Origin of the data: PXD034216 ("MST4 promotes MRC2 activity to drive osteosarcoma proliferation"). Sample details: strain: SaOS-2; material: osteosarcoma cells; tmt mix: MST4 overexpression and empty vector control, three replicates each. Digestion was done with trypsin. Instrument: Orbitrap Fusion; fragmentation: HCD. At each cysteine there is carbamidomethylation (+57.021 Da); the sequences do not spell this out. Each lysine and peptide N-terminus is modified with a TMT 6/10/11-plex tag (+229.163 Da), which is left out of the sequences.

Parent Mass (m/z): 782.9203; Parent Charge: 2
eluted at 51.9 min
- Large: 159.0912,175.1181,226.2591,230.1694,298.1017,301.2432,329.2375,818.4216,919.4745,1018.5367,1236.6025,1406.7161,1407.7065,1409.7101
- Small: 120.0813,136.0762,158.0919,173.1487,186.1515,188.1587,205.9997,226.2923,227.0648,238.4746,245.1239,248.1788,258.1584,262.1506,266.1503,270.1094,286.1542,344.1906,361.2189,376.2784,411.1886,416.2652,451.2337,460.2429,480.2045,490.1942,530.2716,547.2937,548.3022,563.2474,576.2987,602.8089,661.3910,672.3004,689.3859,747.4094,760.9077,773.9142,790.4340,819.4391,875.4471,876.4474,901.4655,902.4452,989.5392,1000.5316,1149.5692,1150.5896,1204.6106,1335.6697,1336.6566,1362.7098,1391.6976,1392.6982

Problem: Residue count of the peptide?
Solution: Number of residues: 11.

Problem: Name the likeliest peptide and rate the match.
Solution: VSCLETVWVSR
P(correct): 99%

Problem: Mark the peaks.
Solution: {"230.1694": "intact tag", "1236.6025": "y10", "175.1181": "y1", "159.0912": "Imm-W", "1018.5367": "b7", "301.2432": "a1", "919.4745": "b6", "818.4216": "b5", "329.2375": "b1", "689.3859": "b4", "245.1239": "y2-NH3", "1000.5316": "b7-H2O", "576.2987": "b3", "747.4094": "y6", "901.4655": "b6-H2O", "773.9142": "parent-H2O++", "1149.5692": "y9", "989.5392": "y8", "876.4474": "y7", "262.1506": "y2", "416.2652": "b2", "258.1584": "int(VW-CO)", "286.1542": "int(VW)", "548.3022": "a3", "547.2937": "y4", "1204.6106": "b8", "361.2189": "y3", "661.3910": "a4", "158.0919": "y1-NH3", "790.4340": "a5", "490.1942": "int(SCLE)", "530.2716": "y4-NH3", "344.1906": "y3-NH3"}